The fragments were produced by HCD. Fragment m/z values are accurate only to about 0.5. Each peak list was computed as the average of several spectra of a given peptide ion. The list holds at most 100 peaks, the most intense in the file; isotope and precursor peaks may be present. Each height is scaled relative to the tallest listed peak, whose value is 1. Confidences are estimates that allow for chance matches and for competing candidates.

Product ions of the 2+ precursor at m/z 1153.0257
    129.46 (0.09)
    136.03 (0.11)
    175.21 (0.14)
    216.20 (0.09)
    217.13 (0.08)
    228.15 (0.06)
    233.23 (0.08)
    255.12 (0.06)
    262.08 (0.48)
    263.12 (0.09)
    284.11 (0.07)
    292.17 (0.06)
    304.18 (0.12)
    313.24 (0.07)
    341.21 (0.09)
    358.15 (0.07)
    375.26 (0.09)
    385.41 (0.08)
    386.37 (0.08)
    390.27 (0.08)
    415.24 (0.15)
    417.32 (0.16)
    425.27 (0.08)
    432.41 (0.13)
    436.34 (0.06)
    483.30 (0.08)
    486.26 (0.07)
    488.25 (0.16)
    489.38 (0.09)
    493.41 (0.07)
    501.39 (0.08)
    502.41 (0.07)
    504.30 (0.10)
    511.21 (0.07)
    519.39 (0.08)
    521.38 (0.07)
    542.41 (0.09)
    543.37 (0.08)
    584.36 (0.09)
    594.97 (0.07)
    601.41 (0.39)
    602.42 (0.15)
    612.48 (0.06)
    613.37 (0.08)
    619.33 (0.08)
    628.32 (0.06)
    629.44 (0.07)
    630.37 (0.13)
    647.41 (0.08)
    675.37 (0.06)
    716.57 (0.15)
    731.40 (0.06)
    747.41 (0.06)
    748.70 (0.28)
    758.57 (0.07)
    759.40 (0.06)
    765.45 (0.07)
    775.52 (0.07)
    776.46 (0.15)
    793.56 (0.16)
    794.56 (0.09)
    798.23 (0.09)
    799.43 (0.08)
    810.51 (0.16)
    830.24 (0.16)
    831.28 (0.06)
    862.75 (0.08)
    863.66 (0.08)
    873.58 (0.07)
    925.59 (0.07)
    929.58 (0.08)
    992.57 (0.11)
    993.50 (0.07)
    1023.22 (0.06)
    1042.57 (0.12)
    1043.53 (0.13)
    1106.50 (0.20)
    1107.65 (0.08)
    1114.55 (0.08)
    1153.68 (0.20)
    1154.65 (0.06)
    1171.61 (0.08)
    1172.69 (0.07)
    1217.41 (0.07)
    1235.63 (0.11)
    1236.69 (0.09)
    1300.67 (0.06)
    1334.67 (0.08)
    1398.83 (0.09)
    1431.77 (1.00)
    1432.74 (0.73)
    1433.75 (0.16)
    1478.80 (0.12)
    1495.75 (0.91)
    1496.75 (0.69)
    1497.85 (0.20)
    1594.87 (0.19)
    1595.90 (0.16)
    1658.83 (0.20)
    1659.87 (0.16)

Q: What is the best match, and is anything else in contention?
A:
- FNIGSQYPYENEM(ox)DLALER, firm

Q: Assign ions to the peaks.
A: imm Y = 136.03, y1 = 175.21, b2 = 262.08, y2 = 304.18, b3-NH3 = 358.15, b3 = 375.26, b4-NH3 = 415.24, y3 = 417.32, b4 = 432.41, y4 = 488.25, b5-H2O = 501.39, b5 = 519.39, y5-NH3 = 584.36, y5 = 601.41, y5 13C = 602.42, a6 = 619.33, b6-H2O = 629.44, b6-NH3 = 630.37, b6 = 647.41, y6 = 716.57, y12++ = 748.70, b7-NH3 = 793.56, b7-NH3 13C = 794.56, b7 = 810.51, y13++ = 830.24, y8 = 992.57, y8 13C = 993.50, a9 = 1042.57, y9 = 1106.50, y9 13C = 1107.65, a10 = 1171.61, y10 = 1235.63, y10 13C = 1236.69, y11 = 1398.83, y12-NH3 = 1478.80, y12 = 1495.75, y12 13C = 1496.75, y13 = 1658.83, y13 13C = 1659.87

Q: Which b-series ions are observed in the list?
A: b2, b3, b4, b5, b6 and b7.

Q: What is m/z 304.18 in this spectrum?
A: m/z 304.18: y2, the last 2 residues (ER), charge 1+.